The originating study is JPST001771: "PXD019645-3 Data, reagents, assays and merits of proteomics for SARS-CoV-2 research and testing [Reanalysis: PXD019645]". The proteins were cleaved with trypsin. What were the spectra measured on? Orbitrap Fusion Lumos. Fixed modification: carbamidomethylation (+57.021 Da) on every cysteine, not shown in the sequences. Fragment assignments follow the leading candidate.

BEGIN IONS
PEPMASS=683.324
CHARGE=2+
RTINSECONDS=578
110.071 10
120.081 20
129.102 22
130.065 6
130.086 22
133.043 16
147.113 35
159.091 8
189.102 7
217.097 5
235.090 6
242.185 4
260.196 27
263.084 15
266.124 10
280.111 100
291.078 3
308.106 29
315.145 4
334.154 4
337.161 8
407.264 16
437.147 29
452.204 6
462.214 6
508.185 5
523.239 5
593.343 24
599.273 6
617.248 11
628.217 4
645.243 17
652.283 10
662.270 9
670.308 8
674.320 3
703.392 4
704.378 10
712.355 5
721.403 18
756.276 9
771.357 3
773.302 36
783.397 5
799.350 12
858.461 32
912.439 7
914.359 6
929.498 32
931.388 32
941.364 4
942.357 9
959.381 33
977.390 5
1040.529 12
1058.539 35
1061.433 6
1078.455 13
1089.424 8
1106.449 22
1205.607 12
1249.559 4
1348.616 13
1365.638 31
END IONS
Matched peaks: 147.11 y1, 260.20 y2, 407.26 y3, 593.34 y4, 721.40 y5, 858.46 y6, 929.50 y7, 1058.54 y8, 1205.61 y9, 308.11 b2, 437.15 b3, 508.19 b4, 645.24 b5, 773.30 b6, 959.38 b7, 1106.45 b8, 129.10 y1-H2O, 130.09 y1-NH3, 242.19 y2-H2O, 704.38 y5-NH3, 1040.53 y8-H2O, 756.28 b6-NH3, 941.36 b7-H2O, 942.36 b7-NH3, 1089.42 b8-NH3, 133.04 a1, 280.11 a2, 617.25 a5, 931.39 a7, 1078.46 a8, 674.32 parent-H2O²⁺, 1365.64 parent, 266.12 internal-HQ, 315.15 internal-QW, 334.15 internal-WF, 337.16 internal-AHQ, 452.20 internal-HQW, 462.21 internal-QWF, 523.24 internal-AHQW, 599.27 internal-HQWF, 110.07 immonium H, 120.08 immonium F, 159.09 immonium W
Potential peptides:
1) CFEAHQWFLK [confident]
Modified residues: only the fixed ones
Calculated monoisotopic mass: 1364.6336 Da
Matched intensity: 85%
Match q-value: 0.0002